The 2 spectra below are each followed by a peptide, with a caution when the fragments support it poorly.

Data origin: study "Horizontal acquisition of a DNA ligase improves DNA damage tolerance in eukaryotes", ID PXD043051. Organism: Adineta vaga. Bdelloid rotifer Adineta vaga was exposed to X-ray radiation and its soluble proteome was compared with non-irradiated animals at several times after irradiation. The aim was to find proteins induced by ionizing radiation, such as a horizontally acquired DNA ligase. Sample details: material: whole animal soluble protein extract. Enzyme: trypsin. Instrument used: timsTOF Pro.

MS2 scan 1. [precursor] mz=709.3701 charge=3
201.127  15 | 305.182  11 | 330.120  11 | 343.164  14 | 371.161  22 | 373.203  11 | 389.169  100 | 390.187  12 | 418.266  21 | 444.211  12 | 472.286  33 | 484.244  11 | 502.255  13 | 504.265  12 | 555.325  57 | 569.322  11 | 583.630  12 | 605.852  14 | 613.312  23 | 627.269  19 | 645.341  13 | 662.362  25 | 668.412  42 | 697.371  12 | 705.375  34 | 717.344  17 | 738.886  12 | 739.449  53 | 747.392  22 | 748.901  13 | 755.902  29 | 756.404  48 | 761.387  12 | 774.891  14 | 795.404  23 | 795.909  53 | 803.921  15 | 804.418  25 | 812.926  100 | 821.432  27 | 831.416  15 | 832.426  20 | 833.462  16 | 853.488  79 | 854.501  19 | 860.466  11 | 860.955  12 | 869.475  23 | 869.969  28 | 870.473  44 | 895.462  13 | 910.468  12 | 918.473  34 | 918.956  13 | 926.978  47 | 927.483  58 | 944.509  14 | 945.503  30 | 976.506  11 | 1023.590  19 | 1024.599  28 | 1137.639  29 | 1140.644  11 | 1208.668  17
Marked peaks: 201.127 (y4-NH3²⁺), 305.182 (y3), 343.164 (int. DIN), 371.161 (b4-H2O), 389.169 (b4), 418.266 (y4), 444.211 (int. DINT), 484.244 (b5-H2O), 502.255 (b5), 555.325 (y5), 569.322 (y11²⁺), 668.412 (y6), 705.375 (y14²⁺), 717.344 (b7), 739.449 (y7), 747.392 (y15-NH3²⁺), 755.902 (y15²⁺), 756.404 (y15²⁺ isotope), 803.921 (y16-H2O²⁺), 804.418 (y16-NH3²⁺), 812.926 (y16²⁺), 853.488 (y8), 860.466 (y17-H2O²⁺), 860.955 (y17-NH3²⁺), 869.475 (y17²⁺), 869.969 (y17²⁺ isotope), 870.473 (y17²⁺ 2nd isotope), 918.473 (y18-NH3²⁺), 926.978 (y18²⁺), 927.483 (y18²⁺ isotope), 976.506 (y19²⁺), 1023.590 (y10), 1137.639 (y11), 1208.668 (y12)
Top candidate: SSVDINTSNANGLNALHLASK (leaning, 75%); else other (doubtful, 25%)

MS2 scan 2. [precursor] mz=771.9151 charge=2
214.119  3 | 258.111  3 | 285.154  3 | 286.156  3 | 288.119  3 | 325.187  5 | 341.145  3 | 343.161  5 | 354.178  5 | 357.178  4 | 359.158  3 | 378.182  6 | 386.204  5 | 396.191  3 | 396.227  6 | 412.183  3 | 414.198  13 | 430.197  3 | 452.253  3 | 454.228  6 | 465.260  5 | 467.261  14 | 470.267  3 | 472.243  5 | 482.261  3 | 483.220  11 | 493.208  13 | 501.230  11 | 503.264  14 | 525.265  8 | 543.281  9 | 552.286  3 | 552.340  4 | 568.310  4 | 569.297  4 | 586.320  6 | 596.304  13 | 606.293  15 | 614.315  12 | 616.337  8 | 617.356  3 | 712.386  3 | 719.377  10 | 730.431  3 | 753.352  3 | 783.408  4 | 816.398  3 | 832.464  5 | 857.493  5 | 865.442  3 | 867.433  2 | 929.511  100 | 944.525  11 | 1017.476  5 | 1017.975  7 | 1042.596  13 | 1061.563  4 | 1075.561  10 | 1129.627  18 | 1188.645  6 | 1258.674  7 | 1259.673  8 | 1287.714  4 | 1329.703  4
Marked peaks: 214.119 (b3), 285.154 (b4), 288.119 (int. AES), 343.161 (int. AAAE), 359.158 (int. AAES), 378.182 (y3), 386.204 (a5), 396.191 (b5-H2O), 414.198 (b5), 465.260 (y8²⁺), 483.220 (b6-H2O), 493.208 (y4), 501.230 (b6), 552.340 (int. PLLLD), 586.320 (a7), 596.304 (b7-H2O), 606.293 (y5), 614.315 (b7), 719.377 (y6), 832.464 (y7), 929.511 (y8), 1042.596 (y9), 1129.627 (y10), 1258.674 (y11), 1259.673 (y11 isotope), 1329.703 (y12)
Top candidate: AAAAESLPLLLDC[Carbamidomethyl]AK (leaning, 75%); else other (doubtful, 25%)